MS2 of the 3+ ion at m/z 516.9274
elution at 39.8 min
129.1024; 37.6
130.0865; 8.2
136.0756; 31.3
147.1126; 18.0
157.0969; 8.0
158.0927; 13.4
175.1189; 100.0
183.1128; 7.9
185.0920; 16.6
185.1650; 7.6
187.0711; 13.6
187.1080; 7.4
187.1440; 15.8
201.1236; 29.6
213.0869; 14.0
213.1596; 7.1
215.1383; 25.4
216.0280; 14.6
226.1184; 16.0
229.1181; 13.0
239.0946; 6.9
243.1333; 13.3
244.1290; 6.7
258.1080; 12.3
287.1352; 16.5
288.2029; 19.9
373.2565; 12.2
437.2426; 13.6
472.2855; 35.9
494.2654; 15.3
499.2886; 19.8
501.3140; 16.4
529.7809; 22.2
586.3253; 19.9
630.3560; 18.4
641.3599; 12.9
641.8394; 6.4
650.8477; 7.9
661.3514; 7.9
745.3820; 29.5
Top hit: M[Oxidation]TELANKDEQVVR
Assignment confidence: very strong, 99%
Modifications: oxidation on M1 | Molecular formula: C63H109N19O24S | Monoisotopic mass: 1547.7614 Da | Precursor error: -0.6 ppm | Cleavages seen: 10 of 12 | Measured neutral mass: 1547.760 Da
Assignments: y1-NH3 at 158.0927, y1 at 175.1189, b2-CH4SO at 185.0920, y3 at 373.2565, y7++ at 437.2426, y8++ at 494.2654, y4 at 501.3140, y9++ at 529.7809, y10++ at 586.3253, y5 at 630.3560, y11-H2O++ at 641.8394, y11++ at 650.8477, y6 at 745.3820

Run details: Proteins were proteolysed with trypsin. Run on Q Exactive HF.